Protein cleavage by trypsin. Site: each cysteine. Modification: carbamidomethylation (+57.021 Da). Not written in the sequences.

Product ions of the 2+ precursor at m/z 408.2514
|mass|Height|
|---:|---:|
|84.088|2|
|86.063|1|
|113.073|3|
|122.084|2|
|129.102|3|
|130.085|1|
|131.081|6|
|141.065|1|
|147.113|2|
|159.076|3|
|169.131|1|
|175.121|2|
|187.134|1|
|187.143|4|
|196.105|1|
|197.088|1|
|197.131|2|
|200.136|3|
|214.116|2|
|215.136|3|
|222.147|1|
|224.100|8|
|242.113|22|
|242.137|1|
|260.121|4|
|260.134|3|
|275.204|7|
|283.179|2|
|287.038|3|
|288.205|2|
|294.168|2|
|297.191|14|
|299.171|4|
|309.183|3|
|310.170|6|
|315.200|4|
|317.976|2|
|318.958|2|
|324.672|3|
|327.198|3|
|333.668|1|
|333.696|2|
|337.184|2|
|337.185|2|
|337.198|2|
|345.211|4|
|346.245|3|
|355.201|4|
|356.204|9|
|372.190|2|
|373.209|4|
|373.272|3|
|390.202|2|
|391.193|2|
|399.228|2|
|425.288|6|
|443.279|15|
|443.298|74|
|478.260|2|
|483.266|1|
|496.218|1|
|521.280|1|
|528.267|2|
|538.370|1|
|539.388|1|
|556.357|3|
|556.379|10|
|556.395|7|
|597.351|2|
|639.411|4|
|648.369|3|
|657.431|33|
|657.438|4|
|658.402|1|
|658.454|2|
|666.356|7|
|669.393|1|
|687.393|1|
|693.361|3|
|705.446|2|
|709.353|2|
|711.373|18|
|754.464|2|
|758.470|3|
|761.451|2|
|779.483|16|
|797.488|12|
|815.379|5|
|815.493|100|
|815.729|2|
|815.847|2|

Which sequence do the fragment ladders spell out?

The precursor at m/z 408.2514, charge 2+, has a neutral mass of 814.488 Da.

y series, read from the C-terminus, beginning at water plus a proton (19.018):
y1 147.113: +128.095 = K
y2 275.204: +128.091 = K
y3 346.245: +71.041 = A
y4 443.298: +97.053 = P
y5 556.379: +113.081 = L/I
y6 657.431: +101.052 = T
y7 758.470: +101.039 = T
The last y ion falls 57.03 short of MH+, which corresponds to G

b ladder, starting at 1.007 for a proton, read from the N-terminus:
b2 159.076: +158.069 = a gap that fits A + S, or G + T (order open)
b3 260.121: +101.045 = T
b4 373.209: +113.088 = L/I
b(n) 669.393: +296.184 = a stretch that the mass alone does not identify
Last b ion to whole peptide (MH+, less water): 128.09 = K

Assigned peptide GTTIPAKK, theoretical mass 814.491 Da. The steps do not tell L from I, so the letters chosen there are not shown by the ladders.

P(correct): 0.99
Fragment assignments:
147.113	y1
275.204	y2
346.245	y3
443.298	y4
556.379	y5
657.431	y6
758.470	y7
159.076	b2
260.121	b3
373.209	b4
669.393	b7
129.102	y1-18
130.085	y1-17
425.288	y4-18
639.411	y6-18
141.065	b2-18
242.113	b3-18
355.201	b4-18
131.081	a2
345.211	a4
815.493	p
297.191	int(PAK)